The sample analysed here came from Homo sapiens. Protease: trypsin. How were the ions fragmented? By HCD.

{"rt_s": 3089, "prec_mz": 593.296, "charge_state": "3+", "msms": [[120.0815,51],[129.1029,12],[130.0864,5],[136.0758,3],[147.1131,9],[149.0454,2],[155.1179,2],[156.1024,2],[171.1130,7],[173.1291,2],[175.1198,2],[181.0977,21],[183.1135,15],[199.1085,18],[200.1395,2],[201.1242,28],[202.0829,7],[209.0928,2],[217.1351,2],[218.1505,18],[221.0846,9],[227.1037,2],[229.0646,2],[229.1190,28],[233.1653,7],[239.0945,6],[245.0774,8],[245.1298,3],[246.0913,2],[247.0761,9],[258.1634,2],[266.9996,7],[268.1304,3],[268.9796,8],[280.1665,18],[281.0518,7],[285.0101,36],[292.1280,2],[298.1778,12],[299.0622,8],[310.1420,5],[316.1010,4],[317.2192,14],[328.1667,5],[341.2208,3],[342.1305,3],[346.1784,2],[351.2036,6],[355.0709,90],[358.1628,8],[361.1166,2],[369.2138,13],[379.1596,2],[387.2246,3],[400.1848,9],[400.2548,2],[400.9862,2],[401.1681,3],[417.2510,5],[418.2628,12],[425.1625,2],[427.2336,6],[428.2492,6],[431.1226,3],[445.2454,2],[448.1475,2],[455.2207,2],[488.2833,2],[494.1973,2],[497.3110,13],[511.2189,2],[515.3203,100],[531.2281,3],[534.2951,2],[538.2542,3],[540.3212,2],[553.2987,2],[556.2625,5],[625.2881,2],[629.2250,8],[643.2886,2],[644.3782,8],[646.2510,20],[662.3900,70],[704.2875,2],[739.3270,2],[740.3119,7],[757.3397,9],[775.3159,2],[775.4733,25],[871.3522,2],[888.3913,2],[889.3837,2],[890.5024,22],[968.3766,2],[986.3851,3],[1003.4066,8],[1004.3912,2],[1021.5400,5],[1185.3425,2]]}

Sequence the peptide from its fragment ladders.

The neutral mass is 1776.866 Da for the 3+ precursor at m/z 593.296.

y series, read from the C-terminus, starting from water plus a proton (19.018):
y1 147.1131: +128.0953 = K
y2 218.1505: +71.0374 = A
y3 317.2192: +99.0687 = V
y4 418.2628: +101.0436 = T
y5 515.3203: +97.0575 = P
y6 662.3900: +147.0697 = F
y7 775.4733: +113.0833 = L/I
y8 890.5024: +115.0291 = D
y9 1021.5400: +131.0376 = M
From the last y ion up to MH+: 756.33 = an unread stretch

In the b series, reading runs from the N-terminus and begins at a proton (1.007):
b2 229.1190: +228.1117 = tentatively D + L/I, or E + V, or M + P, order unknown
b3 358.1628: +129.0438 = E
b5 556.2625: +198.0997 = tentatively P + T, order unknown
b6 643.2886: +87.0261 = S
b7 757.3397: +114.0511 = N
b9 1003.4066: +246.0669 = tentatively D + M, order unknown

Putting the steps together: (228.1117 Da)E(198.0997 Da)SNMDLFPTVAK. This is not a full sequence. L = Leu or Ile.

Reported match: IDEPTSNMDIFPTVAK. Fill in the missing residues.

228.1117: ID, 228.111 by calculation
198.0997: PT, 198.100 by calculation
The whole peptide comes to 1776.860 Da, against 1776.866 measured.

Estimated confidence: confident, 99%
Fragment ions:
147.1131  y1 +K
218.1505  y2 +A
317.2192  y3 +V
418.2628  y4 +T
515.3203  y5 +P
258.1634  y5^2+
662.3900  y6 +F
775.4733  y7 +I
890.5024  y8 +D
1021.5400  y9 +M
229.1190  b2 +ID
358.1628  b3 +E
556.2625  b5 +PT
643.2886  b6 +S
757.3397  b7 +N
1003.4066  b9 +MD
129.1029  y1-18
130.0864  y1-17
200.1395  y2-18
400.2548  y4-18
497.3110  y5-18
644.3782  y6-18
538.2542  b5-18
625.2881  b6-18
739.3270  b7-18
740.3119  b7-17
871.3522  b8-17
986.3851  b9-17
201.1242  a2
171.1130  int. VA
181.0977  int. PT-18
199.1085  int. PT
202.0829  int. SN
209.0928  int. EP-18
217.1351  int. FP-28
227.1037  int. EP
245.0774  int. DE
245.1298  int. FP
246.0913  int. NM
247.0761  int. MD
280.1665  int. PTV-18
298.1778  int. PTV
328.1667  int. FPT-18
342.1305  int. DEP
346.1784  int. FPT
361.1166  int. NMD
369.2138  int. PTVA
400.1848  int. PTSN
445.2454  int. FPTV
448.1475  int. SNMD
531.2281  int. PTSNM
646.2510  int. PTSNMD
120.0815  imm(F)